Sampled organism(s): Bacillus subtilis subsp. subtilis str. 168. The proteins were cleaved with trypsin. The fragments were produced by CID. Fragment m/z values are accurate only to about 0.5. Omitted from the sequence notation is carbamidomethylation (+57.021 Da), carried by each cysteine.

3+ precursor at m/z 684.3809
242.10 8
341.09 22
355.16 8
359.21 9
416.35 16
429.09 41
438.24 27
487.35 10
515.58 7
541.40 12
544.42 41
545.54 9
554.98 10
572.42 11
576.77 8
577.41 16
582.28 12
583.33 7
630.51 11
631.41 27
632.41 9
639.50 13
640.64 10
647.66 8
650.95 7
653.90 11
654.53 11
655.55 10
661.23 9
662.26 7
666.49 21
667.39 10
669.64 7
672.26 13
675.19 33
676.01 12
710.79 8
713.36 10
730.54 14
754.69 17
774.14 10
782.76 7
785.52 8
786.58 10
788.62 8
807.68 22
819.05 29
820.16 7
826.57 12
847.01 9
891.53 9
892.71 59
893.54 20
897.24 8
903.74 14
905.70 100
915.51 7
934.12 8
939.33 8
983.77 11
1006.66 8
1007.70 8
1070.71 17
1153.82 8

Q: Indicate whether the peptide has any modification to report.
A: No, there is none to report.

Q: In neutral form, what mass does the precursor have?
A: The calculation (m/z − 1.00728) × 3 returns 2050.121 Da.

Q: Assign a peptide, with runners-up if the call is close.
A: LQPVPPGVAGELYVSGAGLAR
How sure: confident, 99%
Runners-up: none found

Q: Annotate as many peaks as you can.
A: 242.10 [b2], 359.21 [y3], 416.35 [y4], 438.24 [b4], 487.35 [y5], 544.42 [y6], 545.54 [y6+i], 631.41 [y7], 730.54 [y8], 754.69 [b15(2+)], 774.14 [b16-H2O(2+)], 788.62 [b8], 807.68 [y17(2+)], 847.01 [b18(2+)], 893.54 [y9], 903.74 [b19(2+)], 905.70 [y19(2+)], 939.33 [b20(2+)], 1006.66 [y10]

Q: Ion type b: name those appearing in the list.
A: b2, b4, b8, b15, b18, b19 and b20.

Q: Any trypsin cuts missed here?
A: No missed cleavages.

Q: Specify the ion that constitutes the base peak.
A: The annotation at m/z 905.70 is y19(2+), which stands for the last 19 residues (PVPPGVAGELYVSGAGLAR), charge 2+.

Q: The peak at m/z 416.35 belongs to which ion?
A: That peak, m/z 416.35, is y4: the last 4 residues (GLAR), charge 1+.